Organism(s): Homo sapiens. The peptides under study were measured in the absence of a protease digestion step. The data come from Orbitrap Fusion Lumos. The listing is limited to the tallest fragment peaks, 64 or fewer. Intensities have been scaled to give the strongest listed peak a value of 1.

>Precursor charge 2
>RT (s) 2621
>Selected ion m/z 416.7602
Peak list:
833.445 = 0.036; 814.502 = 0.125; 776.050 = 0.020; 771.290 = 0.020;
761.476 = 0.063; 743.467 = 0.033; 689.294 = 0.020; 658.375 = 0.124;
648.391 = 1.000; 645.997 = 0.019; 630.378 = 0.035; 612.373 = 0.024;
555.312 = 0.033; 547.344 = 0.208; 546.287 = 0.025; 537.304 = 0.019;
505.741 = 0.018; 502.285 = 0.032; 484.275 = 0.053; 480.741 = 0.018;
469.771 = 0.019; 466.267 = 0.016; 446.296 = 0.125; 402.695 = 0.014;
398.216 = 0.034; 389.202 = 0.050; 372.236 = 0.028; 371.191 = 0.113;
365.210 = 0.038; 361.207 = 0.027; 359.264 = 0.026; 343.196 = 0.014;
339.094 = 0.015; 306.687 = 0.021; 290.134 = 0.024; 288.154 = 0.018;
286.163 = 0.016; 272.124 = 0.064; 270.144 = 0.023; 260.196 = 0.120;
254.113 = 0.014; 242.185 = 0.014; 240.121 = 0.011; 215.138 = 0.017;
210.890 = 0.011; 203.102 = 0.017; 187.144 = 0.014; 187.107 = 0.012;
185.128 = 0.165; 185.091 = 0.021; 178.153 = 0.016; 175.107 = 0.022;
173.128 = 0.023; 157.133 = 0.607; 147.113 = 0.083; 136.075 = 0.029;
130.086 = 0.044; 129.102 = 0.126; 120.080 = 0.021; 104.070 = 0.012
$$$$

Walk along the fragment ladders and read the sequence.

Precursor neutral mass is 831.506 Da (m/z 416.7602, charge state 2+).

Here is the y series, read from the C-terminus and starting from water plus a proton (19.018):
y1 147.113: +128.095 = K
y2 260.196: +113.083 = L/I
y3 359.264: +99.068 = V
y4 446.296: +87.032 = S
y5 547.344: +101.048 = T
y6 648.391: +101.047 = T
y7 761.476: +113.085 = L/I
Last y ion to whole peptide (MH+): 71.04 = A

ALTTSVLK is the matched peptide, and its calculated mass is 831.507 Da. The ladders do not distinguish L from I.

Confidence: 0.99
Peak identities: y1-H2O = 129.102; y1-NH3 = 130.086; y1 = 147.113; a2 = 157.133; int(TT-CO) = 175.107; int(TT-H2O) = 185.091; b2 = 185.128; int(SV) = 187.107; int(TT) = 203.102; y4-NH3^2 = 215.138; y2-H2O = 242.185; y2 = 260.196; int(TSV-H2O) = 270.144; int(TTS-H2O) = 272.124; int(TSV) = 288.154; int(TTS) = 290.134; y3 = 359.264; y7-H2O^2 = 372.236; int(TTSV) = 389.202; y4 = 446.296; y5 = 547.344; b6-H2O = 555.312; y6-H2O = 630.378; y6 = 648.391; y7-H2O = 743.467; y7 = 761.476